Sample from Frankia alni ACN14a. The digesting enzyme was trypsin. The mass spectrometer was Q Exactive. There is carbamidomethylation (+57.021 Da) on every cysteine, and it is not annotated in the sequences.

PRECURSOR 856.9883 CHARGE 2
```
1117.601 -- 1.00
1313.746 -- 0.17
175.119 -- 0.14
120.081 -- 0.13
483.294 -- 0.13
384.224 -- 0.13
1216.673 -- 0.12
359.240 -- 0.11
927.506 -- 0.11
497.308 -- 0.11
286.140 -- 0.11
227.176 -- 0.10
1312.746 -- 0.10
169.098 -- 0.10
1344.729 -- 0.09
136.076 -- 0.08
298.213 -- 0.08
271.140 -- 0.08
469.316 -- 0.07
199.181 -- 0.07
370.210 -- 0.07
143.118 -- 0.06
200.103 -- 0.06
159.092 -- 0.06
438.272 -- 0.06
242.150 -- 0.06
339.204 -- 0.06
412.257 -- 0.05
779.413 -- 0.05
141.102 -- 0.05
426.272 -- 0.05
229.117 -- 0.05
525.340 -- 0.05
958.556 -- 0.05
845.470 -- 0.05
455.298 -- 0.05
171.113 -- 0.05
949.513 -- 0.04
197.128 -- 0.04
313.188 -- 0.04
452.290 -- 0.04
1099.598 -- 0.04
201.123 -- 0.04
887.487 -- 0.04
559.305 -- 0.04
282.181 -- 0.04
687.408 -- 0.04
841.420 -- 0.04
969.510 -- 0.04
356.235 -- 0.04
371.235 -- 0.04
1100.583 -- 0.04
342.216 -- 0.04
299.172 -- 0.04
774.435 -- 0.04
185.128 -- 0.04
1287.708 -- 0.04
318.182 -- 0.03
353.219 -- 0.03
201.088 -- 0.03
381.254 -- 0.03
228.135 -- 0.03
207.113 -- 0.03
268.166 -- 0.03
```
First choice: LLAAGAVPAGLSAFDALR (near certain, 99%)
Precursor error: -0.0 ppm; Bonds covered: 10 of 17; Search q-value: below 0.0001; Taxon: Frankia alni; Order not shown by the fragments: P8-A9, G10-L11, S12-D15, A16-L17
Marked peaks: 120.081 = imm. F, 141.102 = PA-CO internal, 143.118 = AV-CO internal, 169.098 = PA internal, 171.113 = AV internal, 175.119 = y1, 185.128 = LA internal, 197.128 = VP internal, 199.181 = a2, 200.103 = AAG internal, 201.123 = LS internal, 227.176 = b2, 228.135 = GAV internal, 242.150 = AGL internal, 268.166 = AVP internal, 271.140 = AAGA internal, 298.213 = b3, 299.172 = AGAV internal, 313.188 = LAAG internal, 339.204 = AVPA internal, 342.216 = y3-NH3, 359.240 = y3, 426.272 = b5, 469.316 = a6, 497.308 = b6, 559.305 = y11 2+, 779.413 = y7, 949.513 = y9, 1099.598 = y11-H2O, 1100.583 = y11-NH3, 1117.601 = y11, 1216.673 = y12, 1287.708 = y13, 1344.729 = y14